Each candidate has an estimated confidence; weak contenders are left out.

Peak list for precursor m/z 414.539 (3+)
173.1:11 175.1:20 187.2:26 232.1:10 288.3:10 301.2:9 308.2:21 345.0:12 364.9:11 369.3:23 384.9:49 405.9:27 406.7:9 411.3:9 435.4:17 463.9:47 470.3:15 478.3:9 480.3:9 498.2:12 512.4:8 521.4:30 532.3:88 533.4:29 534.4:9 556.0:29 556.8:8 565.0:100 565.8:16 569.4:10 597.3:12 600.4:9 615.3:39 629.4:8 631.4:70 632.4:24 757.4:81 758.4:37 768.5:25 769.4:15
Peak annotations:
mz,ion
175.1,y1
232.1,y2
369.3,y3
532.3,y4
631.4,y5
768.5,y6
384.9,y6 2+
435.4,y7 2+
463.9,y8 2+
521.4,y9 2+
565.0,y10 2+
512.4,y9-H2O 2+
173.1,a2
533.4,y4 isotope
632.4,y5 isotope
769.4,y6 isotope
What it could be:
1) ISDGTHVYHGR (confidence 99%)
Formula: C53H80N18O17 | Calculated monoisotopic mass: 1240.5949 Da | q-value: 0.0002 | Precursor neutral mass: 1240.595 Da | Order taken from the database: none

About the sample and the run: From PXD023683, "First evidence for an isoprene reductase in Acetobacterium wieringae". Experimental condition: organism: enrichment culture (Acetobacterium wieringae and Comamonas sp.); material: cells; medium: H2/bicarbonate minimal medium; treatment: no isoprene; time: 10 days. Enzymatic digestion was performed using trypsin. Spectra were recorded on Orbitrap Fusion Lumos using HCD fragmentation. The fragment scans are low resolution (about ±0.5 m/z).